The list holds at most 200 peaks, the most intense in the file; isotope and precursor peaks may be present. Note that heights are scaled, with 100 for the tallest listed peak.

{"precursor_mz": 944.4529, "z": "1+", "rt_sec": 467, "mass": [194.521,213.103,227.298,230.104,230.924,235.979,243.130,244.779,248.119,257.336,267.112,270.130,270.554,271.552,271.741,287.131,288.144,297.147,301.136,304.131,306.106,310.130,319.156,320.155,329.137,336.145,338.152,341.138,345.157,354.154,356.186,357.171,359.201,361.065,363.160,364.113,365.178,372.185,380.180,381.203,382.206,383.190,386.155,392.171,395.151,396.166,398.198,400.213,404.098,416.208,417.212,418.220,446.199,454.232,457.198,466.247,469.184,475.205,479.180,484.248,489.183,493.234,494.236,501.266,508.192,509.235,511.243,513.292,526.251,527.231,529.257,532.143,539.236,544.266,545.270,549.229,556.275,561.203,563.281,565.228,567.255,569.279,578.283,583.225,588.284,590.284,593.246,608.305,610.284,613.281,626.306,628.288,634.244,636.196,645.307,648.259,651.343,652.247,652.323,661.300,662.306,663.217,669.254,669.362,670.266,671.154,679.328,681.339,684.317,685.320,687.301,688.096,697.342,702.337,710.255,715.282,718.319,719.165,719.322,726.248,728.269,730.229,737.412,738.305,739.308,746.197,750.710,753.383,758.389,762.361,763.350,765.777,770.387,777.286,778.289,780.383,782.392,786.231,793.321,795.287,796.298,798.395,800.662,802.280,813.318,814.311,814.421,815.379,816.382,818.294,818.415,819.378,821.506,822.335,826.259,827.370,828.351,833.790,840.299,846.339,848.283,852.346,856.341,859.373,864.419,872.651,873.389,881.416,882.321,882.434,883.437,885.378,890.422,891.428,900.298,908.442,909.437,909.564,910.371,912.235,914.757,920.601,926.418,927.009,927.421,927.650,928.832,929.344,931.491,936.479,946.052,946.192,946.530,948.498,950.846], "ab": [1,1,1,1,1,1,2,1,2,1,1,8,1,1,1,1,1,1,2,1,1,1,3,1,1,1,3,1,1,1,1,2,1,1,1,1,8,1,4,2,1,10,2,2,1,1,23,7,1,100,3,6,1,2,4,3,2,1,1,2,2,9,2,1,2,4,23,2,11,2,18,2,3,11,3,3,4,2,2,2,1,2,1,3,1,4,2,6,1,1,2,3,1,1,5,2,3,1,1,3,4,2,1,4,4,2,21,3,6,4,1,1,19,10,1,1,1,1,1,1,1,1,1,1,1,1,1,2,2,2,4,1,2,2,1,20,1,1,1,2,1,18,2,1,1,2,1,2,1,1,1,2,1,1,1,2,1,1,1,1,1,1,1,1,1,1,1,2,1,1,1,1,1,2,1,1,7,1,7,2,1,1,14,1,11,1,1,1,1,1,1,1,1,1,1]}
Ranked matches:
1. ELGTQPATQ [0.90]
Calculated monoisotopic mass: 943.4611 Da; Precursor mass error: -16.4 ppm; Share of listed intensity explained: 54%; Backbone bonds with an ion: 7 of 8; Species: Homo sapiens; Neutral mass: 943.446 Da; Order not fixed by the main ion series: E1-L2
Fragment ions:
243.130 → b2
248.119 → y2
287.131 → int GTQ
297.147 → int QPA
319.156 → y3
320.155 → y3 isotope
383.190 → b4-18
398.198 → y4-18
400.213 → int LGTQ
416.208 → y4
417.212 → y4 isotope
501.266 → a5
511.243 → b5-18
526.251 → y5-18
527.231 → y5-17
529.257 → b5
544.266 → y5
545.270 → y5 isotope
608.305 → b6-18
626.306 → b6
628.288 → y6-17
645.307 → y6
679.328 → b7-18
684.317 → y7-18
685.320 → y7-18 isotope
697.342 → b7
702.337 → y7
770.387 → a8
780.383 → b8-18
798.395 → b8

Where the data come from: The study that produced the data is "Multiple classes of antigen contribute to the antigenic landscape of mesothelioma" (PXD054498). Species: Homo sapiens. Sample conditions: material: pleural effusion cells; clinical group: epithelioid malignant pleural mesothelioma; extract: HLA class I peptides (W6/32 immunoprecipitation). Note that the peptides were measured with no protease digestion. Source instrument: Bruker Daltonics timsTOF series.